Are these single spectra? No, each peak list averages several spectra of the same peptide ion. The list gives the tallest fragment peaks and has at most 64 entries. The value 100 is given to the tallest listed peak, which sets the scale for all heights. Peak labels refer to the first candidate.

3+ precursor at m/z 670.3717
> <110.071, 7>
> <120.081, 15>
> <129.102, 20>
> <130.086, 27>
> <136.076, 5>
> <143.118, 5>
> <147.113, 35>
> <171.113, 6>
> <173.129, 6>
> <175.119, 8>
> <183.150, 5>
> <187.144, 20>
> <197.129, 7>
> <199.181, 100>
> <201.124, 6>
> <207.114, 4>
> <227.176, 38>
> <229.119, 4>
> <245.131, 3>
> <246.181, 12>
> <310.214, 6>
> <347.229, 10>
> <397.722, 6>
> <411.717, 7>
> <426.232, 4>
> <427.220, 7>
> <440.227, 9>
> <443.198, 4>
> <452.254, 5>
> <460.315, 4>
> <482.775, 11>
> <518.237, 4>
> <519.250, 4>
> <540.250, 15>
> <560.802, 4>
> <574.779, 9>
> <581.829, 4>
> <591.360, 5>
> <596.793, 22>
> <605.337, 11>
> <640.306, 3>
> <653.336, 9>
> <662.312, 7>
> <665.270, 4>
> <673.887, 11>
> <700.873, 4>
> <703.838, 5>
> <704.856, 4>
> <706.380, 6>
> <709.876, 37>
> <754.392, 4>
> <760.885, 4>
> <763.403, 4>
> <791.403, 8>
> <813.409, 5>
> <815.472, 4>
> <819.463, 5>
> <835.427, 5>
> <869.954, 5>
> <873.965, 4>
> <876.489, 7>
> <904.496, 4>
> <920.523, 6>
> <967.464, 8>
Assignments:
| m/z | ion |
|---|---|
| 147.113 | y1 |
| 246.181 | y2 |
| 347.229 | y3 |
| 460.315 | y4 |
| 706.380 | y6 |
| 819.463 | y7 |
| 835.427 | y15²⁺ |
| 227.176 | b2 |
| 129.102 | y1-H2O |
| 130.086 | y1-NH3 |
| 199.181 | a2 |
| 427.220 | internal PTLD |
Assignment: LIITITEGIPTLDMLTVK and a potassium ion in place of a proton (+37.956 Da), position not fixed by the fragments
How sure: very strong, 99%
Protein match: Succinate--CoA ligase [ADP-forming] subunit alpha (sucD, P0AGE9) | Protein's organism: Escherichia coli

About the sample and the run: The sample derives from Escherichia coli. The technique used to fragment the peptides was HCD.